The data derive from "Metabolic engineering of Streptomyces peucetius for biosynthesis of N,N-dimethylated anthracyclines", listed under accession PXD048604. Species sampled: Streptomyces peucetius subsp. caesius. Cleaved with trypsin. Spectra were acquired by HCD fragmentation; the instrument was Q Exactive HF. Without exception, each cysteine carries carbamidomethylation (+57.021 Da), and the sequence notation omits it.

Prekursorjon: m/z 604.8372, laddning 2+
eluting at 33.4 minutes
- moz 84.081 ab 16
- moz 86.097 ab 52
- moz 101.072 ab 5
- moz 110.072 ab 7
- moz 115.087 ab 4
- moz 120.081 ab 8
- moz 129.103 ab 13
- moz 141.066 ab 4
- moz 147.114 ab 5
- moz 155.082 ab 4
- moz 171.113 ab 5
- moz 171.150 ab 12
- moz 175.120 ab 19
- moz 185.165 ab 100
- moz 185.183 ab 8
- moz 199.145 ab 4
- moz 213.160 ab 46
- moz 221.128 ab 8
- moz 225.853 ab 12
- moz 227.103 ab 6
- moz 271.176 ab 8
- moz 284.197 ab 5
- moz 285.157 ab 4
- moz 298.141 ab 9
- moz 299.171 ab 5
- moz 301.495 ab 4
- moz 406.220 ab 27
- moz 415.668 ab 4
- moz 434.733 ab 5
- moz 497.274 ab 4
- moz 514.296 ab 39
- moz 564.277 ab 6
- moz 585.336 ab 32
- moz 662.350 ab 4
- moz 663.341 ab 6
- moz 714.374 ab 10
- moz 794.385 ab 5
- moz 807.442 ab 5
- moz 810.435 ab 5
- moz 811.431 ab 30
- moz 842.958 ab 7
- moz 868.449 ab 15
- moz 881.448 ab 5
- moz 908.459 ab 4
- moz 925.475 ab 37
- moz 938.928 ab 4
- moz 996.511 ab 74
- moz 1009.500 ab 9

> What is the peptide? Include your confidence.
LVAGGPEAPLER
Match confidence: confident, 99%
Also possible: none

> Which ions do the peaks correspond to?
86.097 immonium L/I, 155.082 int. GP, 171.113 int. VA, 175.120 y1, 185.165 a2, 213.160 b2, 227.103 int. PE, 284.197 b3, 285.157 int. VAGG, 298.141 int. PEA, 406.220 y7^2, 434.733 y8^2, 497.274 y4-17, 514.296 y4, 585.336 y5, 714.374 y6, 811.431 y7, 868.449 y8, 908.459 y9-17, 925.475 y9, 996.511 y10

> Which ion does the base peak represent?
m/z 185.165 is labelled a2, which refers to the first 2 residues (LV), charge 1+, minus CO.